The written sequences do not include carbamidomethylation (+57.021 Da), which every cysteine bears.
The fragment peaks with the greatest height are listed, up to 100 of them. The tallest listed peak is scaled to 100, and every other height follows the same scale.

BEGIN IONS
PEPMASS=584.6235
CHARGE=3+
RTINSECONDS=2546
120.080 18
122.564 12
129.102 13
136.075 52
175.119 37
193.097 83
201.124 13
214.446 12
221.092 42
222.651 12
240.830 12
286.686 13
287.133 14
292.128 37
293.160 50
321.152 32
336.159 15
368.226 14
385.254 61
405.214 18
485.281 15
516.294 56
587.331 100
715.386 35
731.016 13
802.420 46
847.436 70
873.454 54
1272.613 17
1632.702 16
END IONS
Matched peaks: {"Imm-Y": 136.075, "y1": 175.119, "a2": 193.097, "internal TV": 201.124, "b2": 221.092, "internal ASQ": 287.133, "b3": 292.128, "y3-NH3": 368.226, "y3": 385.254, "b4": 405.214, "y4": 516.294, "y5": 587.331, "y6": 715.386, "y7": 802.420, "y8": 873.454}
Leading candidate: GYALNCTVASQAMPLR
Assignment confidence: 99%
Mass error: -0.5 ppm
Bond coverage: 10 of 15
Taxon: Caenorhabditis elegans
Measured neutral mass: 1750.849 Da
Stretches of unproven order: G1-Y2, N5-V8, P14-L15

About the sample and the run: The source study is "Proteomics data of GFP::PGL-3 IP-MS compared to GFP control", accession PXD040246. Organism(s): Caenorhabditis elegans. Digestion: trypsin. Tandem mass spectra were obtained on Orbitrap Exploris 480 by means of HCD fragmentation.